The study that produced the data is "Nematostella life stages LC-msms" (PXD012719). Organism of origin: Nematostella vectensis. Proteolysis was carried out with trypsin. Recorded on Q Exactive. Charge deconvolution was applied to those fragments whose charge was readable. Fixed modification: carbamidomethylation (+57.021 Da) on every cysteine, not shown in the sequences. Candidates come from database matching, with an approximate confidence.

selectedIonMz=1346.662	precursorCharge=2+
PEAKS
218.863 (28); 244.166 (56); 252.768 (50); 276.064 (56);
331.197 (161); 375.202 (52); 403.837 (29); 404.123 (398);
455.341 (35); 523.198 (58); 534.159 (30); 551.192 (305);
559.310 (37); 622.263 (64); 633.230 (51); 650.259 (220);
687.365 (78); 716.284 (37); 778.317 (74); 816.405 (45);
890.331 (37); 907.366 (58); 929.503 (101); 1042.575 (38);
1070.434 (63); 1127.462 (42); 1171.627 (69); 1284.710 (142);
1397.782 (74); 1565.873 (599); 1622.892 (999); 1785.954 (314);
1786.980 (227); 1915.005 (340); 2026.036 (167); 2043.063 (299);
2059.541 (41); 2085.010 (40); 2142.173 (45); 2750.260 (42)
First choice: CDQFVQEYGPALIEILEQEVSPK, 99%
Modifications: only the fixed ones
Share of listed intensity explained: 90%
Bond coverage: 18 of 22
Protein: Prosaposin (NEMVEDRAFT_v1g248018, A7SXX5)
Protein's organism: Nematostella vectensis
Observed mass: 2691.309 Da
Stretches of unproven order: C1-D2, P10-A11, E19-V20, P22-K23
Ions assigned: 244.17 y2; 331.20 y3; 559.31 y5; 687.37 y6; 816.41 y7; 929.50 y8; 1042.58 y9; 1171.63 y10; 1284.71 y11; 1397.78 y12; 1565.87 y14; 1622.89 y15; 1785.95 y16; 1915.01 y17; 2043.06 y18; 276.06 b2; 404.12 b3; 551.19 b4; 650.26 b5; 778.32 b6; 907.37 b7; 1070.43 b8; 1127.46 b9; 2026.04 y18-NH3; 534.16 b4-NH3; 633.23 b5-NH3; 890.33 b7-NH3; 523.20 a4; 622.26 a5; 375.20 int(QFV)